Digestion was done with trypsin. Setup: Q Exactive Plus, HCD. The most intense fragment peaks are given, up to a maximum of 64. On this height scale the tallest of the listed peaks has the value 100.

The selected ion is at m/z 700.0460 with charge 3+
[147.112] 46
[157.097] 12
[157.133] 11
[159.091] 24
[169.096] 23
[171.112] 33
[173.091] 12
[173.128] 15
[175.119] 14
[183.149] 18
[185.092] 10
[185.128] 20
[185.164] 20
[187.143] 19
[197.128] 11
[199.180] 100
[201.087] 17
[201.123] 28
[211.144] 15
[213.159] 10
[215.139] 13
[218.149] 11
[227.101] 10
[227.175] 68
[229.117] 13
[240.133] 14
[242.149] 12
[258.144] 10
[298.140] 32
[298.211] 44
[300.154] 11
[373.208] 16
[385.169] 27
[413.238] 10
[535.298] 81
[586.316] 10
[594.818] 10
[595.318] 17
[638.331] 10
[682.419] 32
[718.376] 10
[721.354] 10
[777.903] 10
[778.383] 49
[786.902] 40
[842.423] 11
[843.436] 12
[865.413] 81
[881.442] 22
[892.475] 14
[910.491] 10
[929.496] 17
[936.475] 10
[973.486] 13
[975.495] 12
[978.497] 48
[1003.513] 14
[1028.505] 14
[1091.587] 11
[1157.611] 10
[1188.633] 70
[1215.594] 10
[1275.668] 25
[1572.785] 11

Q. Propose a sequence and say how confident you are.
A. IIAVEPAESPILSGGQ[+0.9840]PGPHK 95%

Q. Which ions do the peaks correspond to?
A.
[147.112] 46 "y1"
[157.097] 12 "internal-SP-CO"
[157.133] 11 "internal-IA-CO"
[159.091] 24 "?"
[169.096] 23 "internal-PA"
[171.112] 33 "internal-AV"
[173.091] 12 "internal-AE-CO"
[173.128] 15 "internal-LS-CO"
[175.119] 14 "?"
[183.149] 18 "internal-PI-CO"
[185.092] 10 "internal-SP"
[185.128] 20 "internal-IA"
[185.164] 20 "?"
[187.143] 19 "?"
[197.128] 11 "?"
[199.180] 100 "a2"
[201.087] 17 "internal-AE"
[201.123] 28 "internal-LS"
[211.144] 15 "internal-PI"
[213.159] 10 "?"
[215.139] 13 "?"
[218.149] 11 "?"
[227.101] 10 "internal-EP"
[227.175] 68 "b2"
[229.117] 13 "internal-VE"
[240.133] 14 "internal-LSG-H2O"
[242.149] 12 "?"
[258.144] 10 "internal-LSG"
[298.140] 32 "internal-EPA"
[298.211] 44 "b3"
[300.154] 11 "internal-AVE"
[373.208] 16 "?"
[385.169] 27 "internal-PAES"
[413.238] 10 "internal-IAVE"
[535.298] 81 "y5"
[586.316] 10 "?"
[594.818] 10 "y12 2+"
[595.318] 17 "?"
[638.331] 10 "y13 2+"
[682.419] 32 "?"
[718.376] 10 "?"
[721.354] 10 "y7"
[777.903] 10 "y16-H2O 2+"
[778.383] 49 "y8"
[786.902] 40 "y16 2+"
[842.423] 11 "y17-H2O 2+"
[843.436] 12 "?"
[865.413] 81 "y9"
[881.442] 22 "?"
[892.475] 14 "b9-H2O"
[910.491] 10 "b9"
[929.496] 17 "?"
[936.475] 10 "y19 2+"
[973.486] 13 "?"
[975.495] 12 "?"
[978.497] 48 "y10"
[1003.513] 14 "?"
[1028.505] 14 "?"
[1091.587] 11 "y11"
[1157.611] 10 "?"
[1188.633] 70 "y12"
[1215.594] 10 "?"
[1275.668] 25 "y13"
[1572.785] 11 "y16"

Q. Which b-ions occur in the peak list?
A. b2, b3 and b9.

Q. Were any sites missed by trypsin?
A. Zero.

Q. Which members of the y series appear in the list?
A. y1, y5, y7, y8, y9, y10, y11, y12, y13, y16 and y19.